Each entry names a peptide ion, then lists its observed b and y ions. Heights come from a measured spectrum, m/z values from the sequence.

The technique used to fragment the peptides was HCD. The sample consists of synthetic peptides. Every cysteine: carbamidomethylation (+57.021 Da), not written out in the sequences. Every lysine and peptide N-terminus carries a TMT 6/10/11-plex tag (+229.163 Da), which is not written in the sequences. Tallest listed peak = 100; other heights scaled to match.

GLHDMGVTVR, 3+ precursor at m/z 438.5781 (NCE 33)
175.119/15 y1
269.171/41 b3²⁺
274.187/3 y2
287.192/6 b1
326.684/100 b4²⁺
375.235/13 y3
392.205/5 b5²⁺
400.276/51 b2
420.715/18 b6²⁺
457.729/3 y8²⁺
470.250/3 b7²⁺
474.303/6 y4
531.325/48 y5
537.335/5 b3
652.362/7 b4
662.365/25 y6
777.392/20 y7

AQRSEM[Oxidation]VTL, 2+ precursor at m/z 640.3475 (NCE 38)
132.102/17 y1
233.150/100 y2
301.207/18 b1
332.218/4 y3
336.703/12 b4²⁺
401.224/98 b5²⁺
429.266/22 b2
474.742/57 b6²⁺
524.276/28 b7²⁺
574.800/41 b8²⁺
585.367/12 b3
672.399/2 b4
801.442/12 b5
948.477/9 b6
979.488/4 y8
1047.545/2 b7

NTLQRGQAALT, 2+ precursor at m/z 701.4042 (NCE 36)
120.066/4 y1
233.150/10 y2
344.213/21 b1
421.756/15 b5²⁺
445.261/16 b2
450.267/14 b6²⁺
514.296/20 b7²⁺
549.815/43 b8²⁺
558.345/24 b3
585.333/100 b9²⁺
641.875/48 b10²⁺
686.403/22 b4
716.405/3 y7
842.505/2 b5
844.464/3 y8
899.526/2 b6
957.548/5 y9
1027.585/2 b7
1058.595/7 y10
1098.622/3 b8
1169.659/5 b9

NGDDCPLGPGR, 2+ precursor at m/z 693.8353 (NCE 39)
175.119/19 y1
329.193/7 y3
344.213/17 b1
386.215/20 y4
401.235/4 b2
516.262/40 b3
596.352/22 y6
631.289/88 b4
756.382/100 y7
791.319/47 b5
871.409/33 y8
888.372/9 b6
986.436/4 y9
1001.456/20 b7
1043.458/13 y10
1058.477/18 b8

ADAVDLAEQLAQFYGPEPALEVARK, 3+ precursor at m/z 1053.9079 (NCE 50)
301.207/8 b1
302.211/1 y3²⁺
376.276/9 y1
416.234/38 b2
487.271/27 b3
586.340/14 b4
701.367/100 b5
702.482/2 y4
814.451/23 b6
885.488/15 b7
1014.531/7 b8
1112.699/4 y8
1142.589/2 b9

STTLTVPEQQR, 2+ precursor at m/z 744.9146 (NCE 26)
175.119/33 y1
303.178/5 y2
317.202/29 b1
418.250/21 b2
431.236/52 y3
519.298/24 b3
560.279/2 y4
632.382/34 b4
657.331/71 y5
733.429/49 b5
756.400/21 y6
832.498/100 b6
857.448/37 y7
970.532/17 y8
1058.593/29 b8
1071.579/18 y9
1172.627/19 y10
1186.652/6 b9
1314.710/11 b10